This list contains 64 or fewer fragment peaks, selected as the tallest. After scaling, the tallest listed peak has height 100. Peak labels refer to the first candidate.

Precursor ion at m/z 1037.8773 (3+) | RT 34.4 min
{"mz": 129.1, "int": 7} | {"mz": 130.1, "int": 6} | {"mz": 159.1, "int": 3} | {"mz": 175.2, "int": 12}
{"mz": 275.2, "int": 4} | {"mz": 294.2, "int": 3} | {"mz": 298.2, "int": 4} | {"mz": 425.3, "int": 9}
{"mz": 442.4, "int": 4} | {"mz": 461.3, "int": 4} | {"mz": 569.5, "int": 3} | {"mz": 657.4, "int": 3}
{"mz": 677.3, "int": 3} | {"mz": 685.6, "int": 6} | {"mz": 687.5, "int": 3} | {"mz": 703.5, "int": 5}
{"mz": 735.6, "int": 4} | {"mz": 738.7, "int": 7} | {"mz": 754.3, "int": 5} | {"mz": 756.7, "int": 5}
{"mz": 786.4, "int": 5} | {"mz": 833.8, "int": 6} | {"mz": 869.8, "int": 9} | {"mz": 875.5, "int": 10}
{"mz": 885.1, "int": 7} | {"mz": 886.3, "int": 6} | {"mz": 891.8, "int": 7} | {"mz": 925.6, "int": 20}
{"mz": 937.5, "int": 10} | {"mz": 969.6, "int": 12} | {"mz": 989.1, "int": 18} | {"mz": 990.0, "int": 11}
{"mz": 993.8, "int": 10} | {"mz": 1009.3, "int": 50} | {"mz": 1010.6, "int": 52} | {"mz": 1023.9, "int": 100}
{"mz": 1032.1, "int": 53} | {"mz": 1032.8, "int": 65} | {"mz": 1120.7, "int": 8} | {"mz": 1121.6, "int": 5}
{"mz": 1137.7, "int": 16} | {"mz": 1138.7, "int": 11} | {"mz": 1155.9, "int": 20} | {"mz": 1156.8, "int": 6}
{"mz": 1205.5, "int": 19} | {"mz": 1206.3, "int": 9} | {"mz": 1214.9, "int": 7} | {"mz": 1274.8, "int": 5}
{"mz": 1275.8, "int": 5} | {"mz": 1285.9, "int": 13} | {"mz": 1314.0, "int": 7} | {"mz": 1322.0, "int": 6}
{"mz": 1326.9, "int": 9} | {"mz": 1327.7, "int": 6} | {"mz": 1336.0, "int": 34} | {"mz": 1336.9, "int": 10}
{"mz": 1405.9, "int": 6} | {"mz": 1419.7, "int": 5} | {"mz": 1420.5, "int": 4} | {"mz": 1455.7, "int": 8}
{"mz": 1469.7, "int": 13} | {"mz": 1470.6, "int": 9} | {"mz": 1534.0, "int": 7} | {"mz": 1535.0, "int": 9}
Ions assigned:
  175.2 y1
  442.4 y4
  969.6 y11
  1137.7 y13
  569.5 y13²⁺
  1322.0 y14
  1155.9 y24²⁺
  703.5 b6
  1336.0 b27²⁺
  1419.7 b29²⁺
  1469.7 b30²⁺
  425.3 y4-NH3
  1326.9 b27-H2O²⁺
  1205.5 y25²⁺ or b24-H2O²⁺
  1032.1 precursor-H2O³⁺
  1138.7 y13 M+1
First choice: VMSTQRVANTSTQTMGPR(me2)PAAAAAAATPAVR (30%)

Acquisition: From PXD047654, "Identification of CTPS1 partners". Species: Homo sapiens. Recorded for this sample: strain: HEK293T; material: cells; extract: GFP-Trap immunoprecipitate, on-bead tryptic digest. Proteins were digested with trypsin. Fragmentation by HCD; spectra measured on Orbitrap Fusion. Low-resolution MS/MS; allow 0.5 m/z on fragment masses.